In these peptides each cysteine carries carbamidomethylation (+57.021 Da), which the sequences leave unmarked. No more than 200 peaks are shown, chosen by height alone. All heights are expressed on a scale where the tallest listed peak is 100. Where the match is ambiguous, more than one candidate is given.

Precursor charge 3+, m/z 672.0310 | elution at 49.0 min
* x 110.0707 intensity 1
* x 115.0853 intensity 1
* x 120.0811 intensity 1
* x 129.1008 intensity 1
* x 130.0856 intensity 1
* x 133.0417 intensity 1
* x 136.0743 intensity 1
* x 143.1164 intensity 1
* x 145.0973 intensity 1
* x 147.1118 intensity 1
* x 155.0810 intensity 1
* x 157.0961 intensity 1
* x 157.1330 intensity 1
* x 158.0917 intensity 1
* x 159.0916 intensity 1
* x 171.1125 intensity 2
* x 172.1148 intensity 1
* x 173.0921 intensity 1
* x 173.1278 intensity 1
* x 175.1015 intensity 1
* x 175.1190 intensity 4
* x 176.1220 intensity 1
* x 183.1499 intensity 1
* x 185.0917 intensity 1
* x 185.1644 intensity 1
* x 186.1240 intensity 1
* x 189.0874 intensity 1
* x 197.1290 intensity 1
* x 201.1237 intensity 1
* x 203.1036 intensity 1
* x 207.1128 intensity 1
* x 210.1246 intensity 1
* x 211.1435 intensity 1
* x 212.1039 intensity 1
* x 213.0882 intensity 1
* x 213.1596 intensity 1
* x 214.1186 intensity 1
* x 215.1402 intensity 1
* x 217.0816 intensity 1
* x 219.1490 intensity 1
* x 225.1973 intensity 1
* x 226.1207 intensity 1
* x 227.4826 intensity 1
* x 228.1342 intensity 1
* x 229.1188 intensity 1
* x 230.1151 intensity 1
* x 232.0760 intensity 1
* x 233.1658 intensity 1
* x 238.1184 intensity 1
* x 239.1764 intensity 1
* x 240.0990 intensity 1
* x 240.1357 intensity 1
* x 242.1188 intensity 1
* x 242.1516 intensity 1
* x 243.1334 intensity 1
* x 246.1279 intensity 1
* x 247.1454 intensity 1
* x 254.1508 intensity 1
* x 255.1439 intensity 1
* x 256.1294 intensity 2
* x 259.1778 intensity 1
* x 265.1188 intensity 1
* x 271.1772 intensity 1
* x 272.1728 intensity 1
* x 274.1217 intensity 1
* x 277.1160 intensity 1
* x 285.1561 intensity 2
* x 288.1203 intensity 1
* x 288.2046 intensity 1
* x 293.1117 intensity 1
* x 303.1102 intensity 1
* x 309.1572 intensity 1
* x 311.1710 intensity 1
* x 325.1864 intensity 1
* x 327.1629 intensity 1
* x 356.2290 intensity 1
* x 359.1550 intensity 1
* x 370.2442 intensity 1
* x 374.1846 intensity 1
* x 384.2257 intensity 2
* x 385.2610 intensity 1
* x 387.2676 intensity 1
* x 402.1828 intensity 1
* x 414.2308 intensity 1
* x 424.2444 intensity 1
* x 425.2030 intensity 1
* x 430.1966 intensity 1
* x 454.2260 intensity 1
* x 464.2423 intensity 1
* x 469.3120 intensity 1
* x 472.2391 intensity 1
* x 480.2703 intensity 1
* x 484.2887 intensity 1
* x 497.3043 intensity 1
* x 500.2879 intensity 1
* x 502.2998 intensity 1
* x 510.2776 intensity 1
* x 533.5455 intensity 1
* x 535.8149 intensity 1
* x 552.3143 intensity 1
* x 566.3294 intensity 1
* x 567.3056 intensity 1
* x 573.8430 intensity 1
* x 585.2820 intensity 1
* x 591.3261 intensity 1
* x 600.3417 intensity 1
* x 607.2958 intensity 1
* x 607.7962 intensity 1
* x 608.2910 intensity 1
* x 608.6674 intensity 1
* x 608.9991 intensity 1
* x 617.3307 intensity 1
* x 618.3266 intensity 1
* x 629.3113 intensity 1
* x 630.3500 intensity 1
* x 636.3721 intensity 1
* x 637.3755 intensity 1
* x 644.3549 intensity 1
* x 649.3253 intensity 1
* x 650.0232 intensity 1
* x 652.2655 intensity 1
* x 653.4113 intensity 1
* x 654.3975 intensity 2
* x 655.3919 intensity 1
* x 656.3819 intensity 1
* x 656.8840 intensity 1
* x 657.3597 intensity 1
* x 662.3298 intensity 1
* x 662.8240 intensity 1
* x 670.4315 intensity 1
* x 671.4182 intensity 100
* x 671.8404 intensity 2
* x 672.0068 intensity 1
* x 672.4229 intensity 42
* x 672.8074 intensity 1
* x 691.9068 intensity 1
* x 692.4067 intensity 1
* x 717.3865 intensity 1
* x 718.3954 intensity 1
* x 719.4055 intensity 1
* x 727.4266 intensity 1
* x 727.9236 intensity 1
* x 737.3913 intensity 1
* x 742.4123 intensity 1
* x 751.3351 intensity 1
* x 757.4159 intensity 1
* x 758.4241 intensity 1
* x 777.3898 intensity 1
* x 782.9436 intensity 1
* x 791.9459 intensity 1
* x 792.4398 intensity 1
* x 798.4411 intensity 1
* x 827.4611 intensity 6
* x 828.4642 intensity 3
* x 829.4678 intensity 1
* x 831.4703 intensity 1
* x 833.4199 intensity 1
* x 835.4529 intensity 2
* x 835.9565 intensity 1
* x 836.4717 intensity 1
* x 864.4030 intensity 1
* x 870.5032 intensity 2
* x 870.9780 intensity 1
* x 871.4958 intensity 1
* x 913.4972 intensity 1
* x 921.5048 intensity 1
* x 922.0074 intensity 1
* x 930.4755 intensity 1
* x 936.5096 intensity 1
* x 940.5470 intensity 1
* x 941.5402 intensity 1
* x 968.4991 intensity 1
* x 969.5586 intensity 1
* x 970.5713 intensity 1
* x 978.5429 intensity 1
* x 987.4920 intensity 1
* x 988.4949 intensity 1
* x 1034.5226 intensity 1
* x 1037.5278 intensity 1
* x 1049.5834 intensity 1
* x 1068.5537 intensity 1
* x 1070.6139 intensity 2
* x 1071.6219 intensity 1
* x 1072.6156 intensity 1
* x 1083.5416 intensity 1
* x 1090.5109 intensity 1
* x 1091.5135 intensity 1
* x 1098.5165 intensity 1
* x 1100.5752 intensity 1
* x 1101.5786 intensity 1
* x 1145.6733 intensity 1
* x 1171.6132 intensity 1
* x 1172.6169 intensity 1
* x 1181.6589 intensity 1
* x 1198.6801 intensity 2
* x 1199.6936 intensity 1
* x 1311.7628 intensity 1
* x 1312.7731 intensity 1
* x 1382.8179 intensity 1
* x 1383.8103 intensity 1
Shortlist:
  ATTASEAALQTVIKEDLPR - very strong, 99%
Molecular formula: C86H148N24O31; Calculated mass: 2013.0742 Da; Precursor error: -1.5 ppm; Backbone bonds with an ion: 16 of 18; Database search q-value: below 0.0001; Measured neutral mass: 2013.071 Da; Stretches of unproven order: A1-T2, K14-E15
Matched peaks: 145.0973 is a2, 155.0810 is b2-H2O, 158.0917 is y1-NH3, 173.0921 is b2, 175.1190 is y1, 176.1220 is y1 M+1, 255.1439 is y2-NH3, 256.1294 is b3-H2O, 272.1728 is y2, 288.1203 is int(ASE), 327.1629 is b4-H2O, 359.1550 is int(ASEA), 384.2257 is int(AALQ), 385.2610 is y3, 500.2879 is y4, 535.8149 is y9^2+, 591.3261 is y10-NH3^2+, 656.3819 is y11^2+, 656.8840 is y11^2+ M+1, 691.9068 is y12^2+, 692.4067 is y12^2+ M+1, 727.4266 is y13^2+, 727.9236 is y13^2+ M+1, 757.4159 is y6, 758.4241 is y6 M+1, 782.9436 is y14-H2O^2+, 791.9459 is y14^2+, 835.4529 is y15^2+, 835.9565 is y15^2+ M+1, 870.5032 is y7, 870.9780 is y16^2+, 921.5048 is y17^2+, 922.0074 is y17^2+ M+1, 969.5586 is y8, 1070.6139 is y9, 1071.6219 is y9 M+1, 1181.6589 is y10-NH3, 1198.6801 is y10, 1199.6936 is y10 M+1, 1311.7628 is y11, 1312.7731 is y11 M+1, 1382.8179 is y12, 1383.8103 is y12 M+1
Apparently also in the isolation window: VAACLPIDDVLR/2 at m/z 671.36, with 171.1125 is b2, 242.1516 is b3, 288.2046 is y2, 402.1828 is b4, 502.2998 is y4, 827.4611 is y7, 940.5470 is y8, 1100.5752 is y9, 1171.6132 is y10

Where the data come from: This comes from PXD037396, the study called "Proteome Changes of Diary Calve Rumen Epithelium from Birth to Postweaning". Source species: Bos taurus. Conditions of this sample: strain: Holstein; material: rumen epithelium. Proteins were digested with trypsin. Run on Q Exactive HF, fragmented with HCD.